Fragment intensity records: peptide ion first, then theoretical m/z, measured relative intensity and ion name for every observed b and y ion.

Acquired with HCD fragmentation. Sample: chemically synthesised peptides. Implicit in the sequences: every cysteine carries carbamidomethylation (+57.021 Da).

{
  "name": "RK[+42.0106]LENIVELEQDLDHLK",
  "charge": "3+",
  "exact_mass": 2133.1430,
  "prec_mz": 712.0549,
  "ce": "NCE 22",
  "ions": [[147.113, 230, "y1"], [260.197, 200, "y2"], [342.195, 150, "b5++"], [397.256, 170, "y3"], [398.737, 350, "b6++"], [434.730, 130, "y7++"], [448.272, 480, "b7++"], [512.283, 240, "y4"], [512.793, 849, "b8++"], [555.793, 240, "y9++"], [569.341, 270, "b4"], [620.314, 270, "y10++"], [625.367, 240, "y5"], [633.856, 210, "b10++"], [669.849, 150, "y11++"], [683.383, 470, "b5"], [740.394, 420, "y6"], [755.399, 250, "b12++"], [796.468, 999, "b6"], [868.452, 589, "y7"], [869.455, 370, "b14++"], [895.536, 559, "b7"], [937.984, 220, "b15++"], [994.526, 430, "b16++"], [997.495, 659, "y8"], [1024.579, 669, "b8"], [1110.579, 410, "y9"], [1137.663, 190, "b9"], [1239.622, 559, "y10"], [1266.705, 70, "b10"], [1338.690, 140, "y11"]]
}

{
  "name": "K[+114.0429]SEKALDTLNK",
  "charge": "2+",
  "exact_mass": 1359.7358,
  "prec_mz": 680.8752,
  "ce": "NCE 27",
  "ions": [[147.113, 300, "y1"], [261.156, 959, "y2"], [330.177, 110, "b2"], [459.220, 190, "b3"], [475.287, 609, "y4"], [550.801, 200, "b9++"], [590.314, 170, "y5"], [607.822, 130, "b10++"], [771.436, 320, "b6"], [774.436, 250, "y7"], [886.463, 879, "b7"], [902.531, 270, "y8"], [987.511, 350, "b8"], [1031.573, 200, "y9"], [1100.595, 999, "b9"], [1118.605, 180, "y10"], [1214.638, 440, "b10"]]
}

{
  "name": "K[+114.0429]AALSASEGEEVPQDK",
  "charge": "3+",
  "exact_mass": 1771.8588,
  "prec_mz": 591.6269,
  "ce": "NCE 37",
  "ions": [[147.113, 110, "y1"], [244.129, 70, "y4++"], [262.140, 160, "y2"], [314.182, 40, "b2"], [385.219, 90, "b3"], [390.198, 60, "y3"], [487.251, 999, "y4"], [498.303, 100, "b4"], [585.336, 90, "b5"], [586.320, 140, "y5"], [656.373, 120, "b6"], [715.362, 90, "y6"], [743.405, 70, "b7"], [844.405, 40, "y7"], [872.447, 30, "b8"], [901.426, 90, "y8"], [929.469, 40, "b9"]]
}

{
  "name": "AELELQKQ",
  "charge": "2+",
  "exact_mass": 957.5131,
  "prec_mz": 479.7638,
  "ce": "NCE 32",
  "ions": [[147.076, 220, "y1"], [201.087, 999, "b2"], [275.171, 669, "y2"], [314.171, 170, "b3"], [379.724, 30, "y6++"], [403.230, 210, "y3"], [443.214, 90, "b4"], [516.314, 390, "y4"], [556.298, 30, "b5"], [645.357, 380, "y5"], [758.441, 410, "y6"], [887.483, 30, "y7"]]
}

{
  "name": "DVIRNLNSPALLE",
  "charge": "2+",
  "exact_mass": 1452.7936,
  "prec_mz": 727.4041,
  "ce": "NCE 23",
  "ions": [[148.060, 100, "y1"], [215.103, 50, "b2"], [261.145, 849, "y2"], [328.187, 20, "b3"], [374.229, 120, "y3"], [456.749, 40, "b8++"], [484.288, 100, "b4"], [505.275, 80, "b9++"], [540.793, 839, "b10++"], [542.318, 400, "y5"], [597.336, 999, "b11++"], [598.331, 20, "b5"], [620.356, 20, "y11++"], [629.350, 130, "y6"], [653.878, 440, "b12++"], [711.415, 90, "b6"], [743.393, 20, "y7"], [825.458, 190, "b7"], [912.490, 330, "b8"], [970.520, 10, "y9"], [1080.580, 380, "b10"], [1126.621, 20, "y10"], [1193.664, 460, "b11"]]
}

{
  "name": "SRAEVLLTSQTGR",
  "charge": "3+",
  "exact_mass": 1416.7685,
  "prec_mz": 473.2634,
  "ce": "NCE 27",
  "ions": [[175.119, 50, "y1"], [231.127, 20, "y4++"], [232.140, 60, "y2"], [244.140, 10, "b2"], [272.148, 20, "b5++"], [274.643, 30, "y5++"], [325.167, 60, "y6++"], [328.690, 70, "b6++"], [333.188, 220, "y3"], [381.709, 30, "y7++"], [385.232, 40, "b7++"], [435.756, 80, "b8++"], [444.220, 190, "b4"], [461.247, 360, "y4"], [479.272, 40, "b9++"], [543.289, 549, "b5"], [548.279, 599, "y5"], [622.336, 10, "b12++"], [649.326, 809, "y6"], [656.373, 999, "b6"], [762.410, 230, "y7"], [769.457, 310, "b7"], [870.504, 30, "b8"], [875.495, 10, "y8"], [957.536, 10, "b9"]]
}

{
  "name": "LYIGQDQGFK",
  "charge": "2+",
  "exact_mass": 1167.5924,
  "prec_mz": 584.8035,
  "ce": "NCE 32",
  "ions": [[147.113, 30, "y1"], [277.155, 539, "b2"], [294.181, 30, "y2"], [351.203, 100, "y3"], [446.730, 50, "y8++"], [479.261, 150, "y4"], [594.288, 130, "y5"], [722.347, 80, "y6"], [779.368, 999, "y7"], [875.426, 40, "b8"], [892.452, 939, "y8"], [1055.516, 130, "y9"]]
}

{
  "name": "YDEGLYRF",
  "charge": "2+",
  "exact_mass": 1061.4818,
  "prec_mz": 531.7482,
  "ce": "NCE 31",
  "ions": [[166.086, 220, "y1"], [279.098, 480, "b2"], [322.187, 140, "y2"], [485.251, 400, "y3"], [598.335, 150, "y4"], [655.356, 749, "y5"], [784.399, 999, "y6"], [899.426, 889, "y7"]]
}